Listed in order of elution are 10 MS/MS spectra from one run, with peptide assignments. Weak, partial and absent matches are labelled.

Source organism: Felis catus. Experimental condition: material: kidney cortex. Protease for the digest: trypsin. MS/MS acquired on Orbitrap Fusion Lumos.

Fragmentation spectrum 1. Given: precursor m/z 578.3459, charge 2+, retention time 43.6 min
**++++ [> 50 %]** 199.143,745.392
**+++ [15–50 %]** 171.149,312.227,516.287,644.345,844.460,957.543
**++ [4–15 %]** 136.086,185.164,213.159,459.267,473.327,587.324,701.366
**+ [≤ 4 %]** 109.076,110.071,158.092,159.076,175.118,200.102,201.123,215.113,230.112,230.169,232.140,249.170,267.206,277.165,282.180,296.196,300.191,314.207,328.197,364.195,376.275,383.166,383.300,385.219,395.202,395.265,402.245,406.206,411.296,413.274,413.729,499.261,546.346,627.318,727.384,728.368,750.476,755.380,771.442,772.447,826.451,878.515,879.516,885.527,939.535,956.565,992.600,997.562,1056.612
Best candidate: no confident match

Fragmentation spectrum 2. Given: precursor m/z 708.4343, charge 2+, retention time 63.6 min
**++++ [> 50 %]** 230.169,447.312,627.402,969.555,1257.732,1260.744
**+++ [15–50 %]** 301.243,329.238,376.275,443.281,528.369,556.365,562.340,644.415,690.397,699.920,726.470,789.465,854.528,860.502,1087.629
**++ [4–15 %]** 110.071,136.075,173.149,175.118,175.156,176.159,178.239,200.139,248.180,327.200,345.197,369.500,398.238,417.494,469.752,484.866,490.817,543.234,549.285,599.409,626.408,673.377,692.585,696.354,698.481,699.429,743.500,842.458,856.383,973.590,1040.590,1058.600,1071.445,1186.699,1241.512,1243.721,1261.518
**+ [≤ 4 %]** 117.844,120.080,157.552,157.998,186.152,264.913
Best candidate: (tmt)-NVLIDANAK(tmt)
Probability correct: 0.15
Alternative assignments: (tmt)-VNLIDANAK(tmt) [0.10]; anything else [0.75]
These differ by one swap of neighbours.
Fragment ions, assuming the first: {"tag ion": 230.169, "y1": 376.275, "b2": 443.281, "y2": 447.312, "a3": 528.369, "b3": 556.365, "prec-H2O(2+)": 699.429, "prec-NH3(2+)": 699.920, "y6": 860.502, "b7": 969.555, "y7": 973.590, "b8": 1040.590}

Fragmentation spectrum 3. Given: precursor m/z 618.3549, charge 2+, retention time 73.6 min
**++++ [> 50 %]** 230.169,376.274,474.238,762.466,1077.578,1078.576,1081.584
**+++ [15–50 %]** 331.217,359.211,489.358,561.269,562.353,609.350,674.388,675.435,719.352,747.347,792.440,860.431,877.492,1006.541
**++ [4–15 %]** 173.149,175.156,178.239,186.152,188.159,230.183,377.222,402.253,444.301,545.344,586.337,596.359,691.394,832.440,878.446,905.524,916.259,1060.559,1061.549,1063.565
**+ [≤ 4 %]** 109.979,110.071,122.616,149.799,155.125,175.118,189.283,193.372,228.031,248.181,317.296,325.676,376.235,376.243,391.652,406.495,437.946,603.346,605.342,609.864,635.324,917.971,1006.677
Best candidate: unidentified

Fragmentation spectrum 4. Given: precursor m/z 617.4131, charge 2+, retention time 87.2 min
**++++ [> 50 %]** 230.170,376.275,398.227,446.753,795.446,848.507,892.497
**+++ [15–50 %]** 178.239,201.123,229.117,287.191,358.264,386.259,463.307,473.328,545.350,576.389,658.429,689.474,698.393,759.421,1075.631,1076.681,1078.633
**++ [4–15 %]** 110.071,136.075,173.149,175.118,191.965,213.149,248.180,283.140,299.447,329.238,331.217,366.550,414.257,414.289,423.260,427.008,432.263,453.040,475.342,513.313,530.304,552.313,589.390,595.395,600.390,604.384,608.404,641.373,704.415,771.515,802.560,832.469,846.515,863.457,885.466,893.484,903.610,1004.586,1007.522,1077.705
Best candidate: (tmt)-TTLLISK(tmt)
Probability correct: 0.60
Alternative assignments: (tmt)-TTILLSK(tmt) [0.25]; anything else [0.15]
Leucine and isoleucine cannot be told apart here.
Fragment ions, assuming the first: {"tag ion": 230.170, "b1": 331.217, "y1-H2O": 358.264, "y1": 376.275, "b2-H2O": 414.257, "b2": 432.263, "y2": 463.307, "b3": 545.350, "y3": 576.389, "prec-H2O(2+)": 608.404, "b4": 658.429, "y4": 689.474, "b5": 771.515, "y5": 802.560, "y6": 903.610}

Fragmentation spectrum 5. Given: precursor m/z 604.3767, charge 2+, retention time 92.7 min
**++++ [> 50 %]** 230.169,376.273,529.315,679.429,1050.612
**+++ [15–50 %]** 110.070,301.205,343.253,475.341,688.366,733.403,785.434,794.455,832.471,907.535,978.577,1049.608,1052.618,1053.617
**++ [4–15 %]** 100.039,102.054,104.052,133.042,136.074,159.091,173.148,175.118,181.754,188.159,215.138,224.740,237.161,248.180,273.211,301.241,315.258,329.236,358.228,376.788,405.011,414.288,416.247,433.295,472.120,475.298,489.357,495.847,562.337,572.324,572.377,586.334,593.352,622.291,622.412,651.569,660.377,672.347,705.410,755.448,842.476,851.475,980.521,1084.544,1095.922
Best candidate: unidentified

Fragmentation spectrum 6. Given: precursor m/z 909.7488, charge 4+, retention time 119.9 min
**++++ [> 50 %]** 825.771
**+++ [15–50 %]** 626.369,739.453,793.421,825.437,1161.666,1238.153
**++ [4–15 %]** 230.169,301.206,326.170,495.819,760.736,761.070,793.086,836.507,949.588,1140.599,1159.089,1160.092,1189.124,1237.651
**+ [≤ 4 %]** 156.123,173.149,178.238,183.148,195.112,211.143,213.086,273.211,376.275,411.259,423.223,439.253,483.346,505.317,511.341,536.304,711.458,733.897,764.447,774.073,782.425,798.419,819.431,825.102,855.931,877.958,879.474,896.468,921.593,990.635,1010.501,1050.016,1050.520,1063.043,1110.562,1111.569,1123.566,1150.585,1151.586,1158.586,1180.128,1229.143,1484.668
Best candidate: unidentified
A peptide near this m/z would explain some peaks: (tmt)-APLDIPIPDPPPK(tmt)DDEMETDK(tmt)QEK(tmt), 4+, precursor 909.50. Ions: y1 376.275, y2 505.317, b3 511.341, b4 626.369, b5 739.453, b6 836.507, b7 949.588, y4 990.635, b9 1161.666

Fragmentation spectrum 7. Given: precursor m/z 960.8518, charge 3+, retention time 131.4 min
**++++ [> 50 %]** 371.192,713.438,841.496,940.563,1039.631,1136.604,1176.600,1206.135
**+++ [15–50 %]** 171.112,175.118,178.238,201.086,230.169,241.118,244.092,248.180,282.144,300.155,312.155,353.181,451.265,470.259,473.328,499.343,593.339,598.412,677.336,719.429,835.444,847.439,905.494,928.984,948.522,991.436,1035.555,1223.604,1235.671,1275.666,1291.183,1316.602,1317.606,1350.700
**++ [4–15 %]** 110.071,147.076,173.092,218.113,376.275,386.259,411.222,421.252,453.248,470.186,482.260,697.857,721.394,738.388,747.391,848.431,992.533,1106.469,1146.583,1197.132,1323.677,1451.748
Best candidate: no peptide assigned

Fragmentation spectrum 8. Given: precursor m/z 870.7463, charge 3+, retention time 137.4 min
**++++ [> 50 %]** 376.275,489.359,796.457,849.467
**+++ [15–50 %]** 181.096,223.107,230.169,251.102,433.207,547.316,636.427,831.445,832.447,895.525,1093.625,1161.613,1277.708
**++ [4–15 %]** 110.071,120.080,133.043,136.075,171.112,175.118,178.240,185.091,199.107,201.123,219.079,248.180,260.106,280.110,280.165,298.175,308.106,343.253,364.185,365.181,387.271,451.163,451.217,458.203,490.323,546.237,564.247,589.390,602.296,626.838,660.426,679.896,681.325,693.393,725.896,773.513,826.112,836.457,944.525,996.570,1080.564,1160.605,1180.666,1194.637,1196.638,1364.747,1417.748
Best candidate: no peptide assigned

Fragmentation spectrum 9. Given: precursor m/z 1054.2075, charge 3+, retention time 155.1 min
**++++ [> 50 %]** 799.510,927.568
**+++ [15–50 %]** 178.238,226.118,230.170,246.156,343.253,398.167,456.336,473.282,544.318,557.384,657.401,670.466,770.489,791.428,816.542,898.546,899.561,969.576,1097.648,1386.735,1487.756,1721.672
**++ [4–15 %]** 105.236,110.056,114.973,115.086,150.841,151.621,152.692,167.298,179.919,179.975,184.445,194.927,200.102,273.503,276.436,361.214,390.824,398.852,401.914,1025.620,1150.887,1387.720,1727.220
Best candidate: (tmt)-LLTLEQPQGDSMMTC(cam)EQAQLLANLAR
Probability correct: 0.99
Alternative assignments: -
Mods: a TMT 6/10/11-plex tag on the N-terminus and carbamidomethylation on C15
Theoretical neutral mass: 3159.5929 Da
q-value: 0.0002
Order not shown by the fragments: P7-M13, T14-E16, N23-L24, A25-R26
Fragment ions: {"internal QA": 200.102, "internal QP": 226.118, "tag ion": 230.170, "y2": 246.156, "b1": 343.253, "internal PQGD": 398.167, "b2": 456.336, "y4": 473.282, "y5": 544.318, "b3": 557.384, "y6": 657.401, "b4": 670.466, "y7": 770.489, "b5": 799.510, "y8": 898.546, "b6": 927.568, "y9": 969.576, "y10": 1097.648, "y13": 1487.756}

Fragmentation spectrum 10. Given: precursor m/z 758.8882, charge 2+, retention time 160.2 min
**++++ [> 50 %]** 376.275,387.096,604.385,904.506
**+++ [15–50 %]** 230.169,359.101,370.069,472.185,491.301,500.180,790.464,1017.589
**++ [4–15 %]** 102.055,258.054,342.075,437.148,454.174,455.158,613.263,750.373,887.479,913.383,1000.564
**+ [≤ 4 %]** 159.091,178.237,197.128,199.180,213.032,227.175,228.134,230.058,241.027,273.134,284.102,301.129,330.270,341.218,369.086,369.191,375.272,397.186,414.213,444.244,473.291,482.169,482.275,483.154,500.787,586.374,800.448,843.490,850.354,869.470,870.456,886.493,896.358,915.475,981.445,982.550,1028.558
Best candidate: unidentified